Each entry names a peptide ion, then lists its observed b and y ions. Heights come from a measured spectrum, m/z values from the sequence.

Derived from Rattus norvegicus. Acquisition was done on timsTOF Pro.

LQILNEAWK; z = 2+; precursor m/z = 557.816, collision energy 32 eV
- 333.192 0.59 y2
- 404.229 0.34 y3
- 533.272 0.29 y4
- 647.315 0.38 y5
- 760.399 0.60 y6
- 873.483 1.00 y7
- 1001.541 0.33 y8

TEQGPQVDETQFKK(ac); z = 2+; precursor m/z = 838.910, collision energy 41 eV
- 231.098 0.51 b2
- 317.218 0.69 y2
- 359.156 0.24 b3
- 416.178 0.70 b4
- 464.287 0.76 y3
- 513.230 0.22 b5
- 592.345 0.27 y4
- 641.289 0.30 b6
- 693.393 0.22 y5
- 740.357 0.42 b7
- 822.436 0.19 y6
- 855.384 0.19 b8
- 937.463 1.00 y7
- 984.427 0.22 b9
- 1036.531 0.63 y8
- 1085.475 0.18 b10
- 1164.589 0.32 y9
- 1213.533 0.11 b11
- 1261.642 0.37 y10
- 1318.664 0.62 y11
- 1360.602 0.18 b12
- 1446.722 0.11 y12

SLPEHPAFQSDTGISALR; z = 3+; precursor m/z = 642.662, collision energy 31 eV
- 446.272 0.39 y4
- 524.275 1.00 y10²⁺
- 559.356 0.12 y5
- 564.278 0.43 b5
- 605.280 0.57 b11²⁺
- 616.378 0.46 y6
- 661.330 0.38 b6
- 681.854 0.60 y13²⁺
- 717.425 0.43 y7
- 750.384 0.89 y14²⁺
- 814.905 0.52 y15²⁺
- 832.452 0.13 y8
- 863.431 0.72 y16²⁺
- 919.484 0.06 y9
- 1362.701 0.05 y13

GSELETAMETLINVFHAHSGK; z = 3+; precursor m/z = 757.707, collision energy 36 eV
- 274.103 0.09 b3
- 387.187 0.50 b4
- 428.225 0.59 y4
- 499.262 0.80 y5
- 516.230 0.52 b5
- 555.296 0.76 y10²⁺
- 611.838 0.61 y11²⁺
- 617.278 0.36 b6
- 662.362 0.10 y12²⁺
- 688.315 0.09 b7
- 726.883 0.85 y13²⁺
- 783.390 0.25 y7
- 792.404 0.91 y14²⁺
- 827.922 0.57 y15²⁺
- 878.446 0.52 y16²⁺
- 882.458 0.33 y8
- 942.967 1.00 y17²⁺
- 996.501 0.58 y9
- 1064.031 0.63 y19²⁺
- 1109.585 0.40 y10
- 1222.669 0.47 y11
- 1323.717 0.20 y12
- 1654.837 0.41 y15

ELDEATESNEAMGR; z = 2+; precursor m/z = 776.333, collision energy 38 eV
- 363.181 0.85 y3
- 434.218 0.52 y4
- 487.203 0.39 b4
- 558.241 0.70 b5
- 563.261 0.86 y5
- 659.288 0.36 b6
- 677.304 0.48 y6
- 764.336 1.00 y7
- 788.331 0.66 b7
- 875.363 0.18 b8
- 893.378 0.62 y8
- 994.426 0.69 y9
- 1065.463 0.44 y10
- 1118.448 0.26 b10
- 1194.505 0.60 y11
- 1309.532 0.54 y12
- 1320.526 0.33 b12

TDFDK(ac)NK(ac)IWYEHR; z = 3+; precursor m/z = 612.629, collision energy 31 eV
- 312.178 0.39 y2
- 395.685 0.40 y5²⁺
- 441.220 0.18 y3
- 467.219 0.66 b7²⁺
- 594.301 0.48 y8²⁺
- 604.284 0.25 y4
- 649.283 0.25 b5
- 679.354 0.31 y9²⁺
- 736.868 0.29 y10²⁺
- 763.326 0.27 b6
- 790.363 0.28 y5
- 810.402 1.00 y11²⁺
- 867.915 0.19 y12²⁺
- 903.447 0.39 y6
- 933.431 0.53 b7
- 1046.515 0.20 b8
- 1073.553 0.30 y7
- 1187.596 0.34 y8

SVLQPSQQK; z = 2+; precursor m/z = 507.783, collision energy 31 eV
- 275.171 0.43 y2
- 300.192 0.19 b3
- 403.230 0.17 y3
- 490.262 0.14 y4
- 587.315 1.00 y5
- 612.335 0.14 b6
- 715.373 0.19 y6
- 828.457 0.20 y7